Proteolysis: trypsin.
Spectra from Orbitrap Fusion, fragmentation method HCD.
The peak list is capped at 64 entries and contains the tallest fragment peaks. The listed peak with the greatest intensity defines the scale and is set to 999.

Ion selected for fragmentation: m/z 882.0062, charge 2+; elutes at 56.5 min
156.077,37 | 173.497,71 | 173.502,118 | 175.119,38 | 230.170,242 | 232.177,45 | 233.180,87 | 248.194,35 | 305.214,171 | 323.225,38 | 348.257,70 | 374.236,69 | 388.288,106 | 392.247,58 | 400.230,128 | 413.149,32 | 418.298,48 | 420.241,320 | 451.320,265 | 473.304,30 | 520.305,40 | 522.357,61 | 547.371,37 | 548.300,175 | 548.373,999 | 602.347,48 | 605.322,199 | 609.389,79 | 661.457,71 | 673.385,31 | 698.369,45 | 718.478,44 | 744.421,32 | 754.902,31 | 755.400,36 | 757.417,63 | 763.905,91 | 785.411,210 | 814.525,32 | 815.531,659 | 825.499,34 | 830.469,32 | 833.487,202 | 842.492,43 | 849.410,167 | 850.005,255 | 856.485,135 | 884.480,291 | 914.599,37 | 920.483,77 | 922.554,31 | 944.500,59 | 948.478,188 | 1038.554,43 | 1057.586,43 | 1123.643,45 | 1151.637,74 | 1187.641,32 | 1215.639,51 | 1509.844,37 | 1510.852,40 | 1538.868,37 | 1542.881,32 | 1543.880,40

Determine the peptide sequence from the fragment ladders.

In neutral form, the 2+ precursor at m/z 882.0062 has a mass of 1761.998 Da.

y ladder as read from the C-terminus, with water plus a proton (19.018) as the base:
y1 451.320: +432.302 = K(+304.21)
y2 548.373: +97.053 = P
y3 661.457: +113.084 = L/I
y4 718.478: +57.021 = G
y5 815.531: +97.053 = P
y6 914.599: +99.068 = V
Delta mass, final y ion to intact peptide (MH+): 848.41 = residues left unassigned

b-ion series, N-terminus onward, starting at 1.007 (a proton):
b1 420.241: +419.234 = D with the terminal +304.21
b2 548.300: +128.059 = Q
b3 605.322: +57.022 = G
b5 849.410: +244.088 = perhaps D + E, or M(+15.99) + P (order unknown)
b6 948.478: +99.068 = V
b? 1215.639: +267.161 = residues left unassigned
What is left from the last b ion to MH+ less water: 529.36 = perhaps K(+304.21) + P (order unknown)

Putting the steps together: (tmtpro)-DQG(244.088 Da)VPGLPK(tmtpro). This is not a full sequence. Each L may be isoleucine.

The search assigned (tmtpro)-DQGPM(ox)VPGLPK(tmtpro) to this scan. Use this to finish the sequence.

The gap of 244.088 is PM(ox), calculated 244.088.
The whole peptide comes to 1761.994 Da, against 1761.998 measured.

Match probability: 99%
Explained peaks: 305.214 intact tag; 392.247 a1; 420.241 b1; 451.320 y1; 520.305 a2; 548.300 b2; 548.373 y2; 605.322 b3; 661.457 y3; 718.478 y4; 785.411 b5-64; 815.531 y5; 849.410 b5; 850.005 precursor-64^2; 884.480 b6-64; 914.599 y6; 920.483 a6; 948.478 b6; 1038.554 b8-64; 1151.637 b9-64; 1187.641 a9; 1215.639 b9